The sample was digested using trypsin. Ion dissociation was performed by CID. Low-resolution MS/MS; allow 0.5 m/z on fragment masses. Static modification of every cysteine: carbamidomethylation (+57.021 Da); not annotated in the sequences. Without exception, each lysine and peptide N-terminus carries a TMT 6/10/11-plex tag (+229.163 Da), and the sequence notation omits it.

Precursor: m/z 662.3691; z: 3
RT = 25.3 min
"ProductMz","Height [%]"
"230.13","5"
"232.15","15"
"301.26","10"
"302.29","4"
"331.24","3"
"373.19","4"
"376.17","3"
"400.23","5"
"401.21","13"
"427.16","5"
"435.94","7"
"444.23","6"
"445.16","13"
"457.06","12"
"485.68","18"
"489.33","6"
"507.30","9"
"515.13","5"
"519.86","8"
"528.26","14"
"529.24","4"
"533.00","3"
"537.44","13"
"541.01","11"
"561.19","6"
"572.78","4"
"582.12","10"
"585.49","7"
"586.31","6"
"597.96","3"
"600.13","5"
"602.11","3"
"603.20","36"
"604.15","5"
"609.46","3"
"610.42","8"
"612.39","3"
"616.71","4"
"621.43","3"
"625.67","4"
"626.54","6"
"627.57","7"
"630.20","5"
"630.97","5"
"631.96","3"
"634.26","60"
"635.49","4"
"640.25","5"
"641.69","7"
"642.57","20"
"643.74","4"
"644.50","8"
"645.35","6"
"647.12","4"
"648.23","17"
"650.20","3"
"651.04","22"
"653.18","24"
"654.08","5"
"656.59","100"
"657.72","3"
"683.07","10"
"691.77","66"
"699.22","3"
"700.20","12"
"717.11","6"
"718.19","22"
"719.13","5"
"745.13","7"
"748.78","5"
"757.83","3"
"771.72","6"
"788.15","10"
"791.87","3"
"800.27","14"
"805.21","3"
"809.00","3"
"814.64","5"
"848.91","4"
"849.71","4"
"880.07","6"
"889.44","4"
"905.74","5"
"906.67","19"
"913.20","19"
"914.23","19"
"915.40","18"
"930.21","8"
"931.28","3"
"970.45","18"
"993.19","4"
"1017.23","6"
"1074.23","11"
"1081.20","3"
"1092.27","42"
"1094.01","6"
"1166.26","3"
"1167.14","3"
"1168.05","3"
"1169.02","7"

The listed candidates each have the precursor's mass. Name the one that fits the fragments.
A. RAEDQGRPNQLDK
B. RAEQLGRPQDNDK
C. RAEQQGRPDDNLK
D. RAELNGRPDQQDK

Option: C; peptide: RAEQQGRPDDNLK. Number of matched b and y ions: 12 for A, 7 for B, 16 for C and 9 for D.

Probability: 99%
Peak assignments: 376.17 (y1) | 457.06 (b2) | 528.26 (b7^2+) | 537.44 (b12^3+) | 603.20 (y3) | 604.15 (y3 isotope) | 634.26 (b9^2+) | 656.59 (parent-H2O^3+) | 691.77 (b10^2+) | 700.20 (y10^2+ or y4-H2O) | 718.19 (y4) | 719.13 (y4 isotope) | 800.27 (y12^2+) | 930.21 (y6) | 931.28 (y6 isotope)